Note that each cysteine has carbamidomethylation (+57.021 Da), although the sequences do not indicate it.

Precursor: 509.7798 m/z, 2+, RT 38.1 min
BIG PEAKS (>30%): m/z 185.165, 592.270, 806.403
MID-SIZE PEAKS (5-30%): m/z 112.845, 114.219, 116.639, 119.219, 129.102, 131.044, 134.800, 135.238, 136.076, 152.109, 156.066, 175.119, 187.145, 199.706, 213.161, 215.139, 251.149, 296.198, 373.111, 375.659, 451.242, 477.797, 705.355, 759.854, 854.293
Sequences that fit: {"VLTLSSNER": "99%"}
Elemental formula: C42H75N13O16
Precursor error: -0.4 ppm
Matched intensity: 67%
Protein's organism: Plasmodium berghei
Measured neutral mass: 1017.545 Da
Residues the ladder does not order: V1-L2, S5-E8
Peak assignments: y1+ (175.119), y5+ (592.270), y6+ (705.355), y7+ (806.403), b2+ (213.161), y8-H2O++ (451.242), b3-H2O+ (296.198), a2+ (185.165), internal LT-CO (187.145), internal LT (215.139)

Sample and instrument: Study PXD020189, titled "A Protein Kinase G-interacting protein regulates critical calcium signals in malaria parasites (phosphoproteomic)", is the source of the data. The analysed material came from Plasmodium berghei ANKA. Sample details: strain: ANKA. The digesting enzyme was trypsin. Measurements were performed with Orbitrap Fusion Lumos as the instrument.